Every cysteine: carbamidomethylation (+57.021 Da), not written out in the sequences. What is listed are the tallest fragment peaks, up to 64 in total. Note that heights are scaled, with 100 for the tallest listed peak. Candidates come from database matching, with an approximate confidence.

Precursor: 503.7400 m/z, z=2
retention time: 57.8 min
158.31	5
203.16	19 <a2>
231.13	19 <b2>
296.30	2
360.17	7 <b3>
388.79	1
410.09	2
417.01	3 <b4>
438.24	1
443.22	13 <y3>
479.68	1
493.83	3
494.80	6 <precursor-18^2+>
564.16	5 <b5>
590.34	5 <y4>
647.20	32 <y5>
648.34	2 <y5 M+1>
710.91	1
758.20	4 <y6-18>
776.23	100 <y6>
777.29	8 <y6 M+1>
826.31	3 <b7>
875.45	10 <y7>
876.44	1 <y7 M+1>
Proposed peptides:
1) MVEGFFDR(+6.02), probability 99%
Theoretical neutral mass: 1005.4685 Da
Mass error: -3.1 ppm
Share of listed intensity explained: 93%
Bonds covered: 6 of 7
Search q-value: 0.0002
Taxon: Mus musculus

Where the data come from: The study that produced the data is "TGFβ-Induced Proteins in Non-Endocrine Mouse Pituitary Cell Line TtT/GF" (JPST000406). The sample was taken from Mus musculus. Recorded for this sample: strain: TtT/GF; material: cultured cells; silac mix: vehicle (light) and TGFβ (heavy); fraction: fraction 3. Cleavage enzyme: trypsin. Data acquired on LTQ Orbitrap. Low-resolution MS/MS; allow 0.5 m/z on fragment masses.